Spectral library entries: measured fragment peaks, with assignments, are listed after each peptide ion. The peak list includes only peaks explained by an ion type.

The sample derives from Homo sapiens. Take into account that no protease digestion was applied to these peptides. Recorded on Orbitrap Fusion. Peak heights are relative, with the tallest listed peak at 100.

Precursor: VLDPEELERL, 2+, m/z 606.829
1212.651  100 <prec>
885.469  52 <y7>
1000.495  28 <y8>
185.165  9 <a2>
788.413  7 <y6>
328.188  6 <b3>
86.095  5 <imm. L/I>
659.374  5 <y5>
213.160  5 <b2>
530.332  4 <y4>
132.102  2 <y1>
356.146  2 <PEE internal>
1113.581  2 <y9>
288.204  2 <y2>
417.248  1 <y3>
541.280  1 <b9^2>
Conf.: firm

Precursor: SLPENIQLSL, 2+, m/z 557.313
86.097  100 <imm. L/I>
132.103  27 <y1>
173.130  17 <a2>
219.136  14 <y2>
201.125  11 <b2>
341.149  11 <PEN internal>
982.528  9 <b9>
782.410  9 <b7>
913.507  8 <y8>
654.345  6 <b6>
332.220  6 <y3>
454.233  6 <LPEN internal>
460.280  5 <y4>
102.055  5 <imm. E>
582.295  5 <PENIQ internal>
695.379  4 <PENIQL internal>
964.525  4 <b9-H2O>
Conf.: firm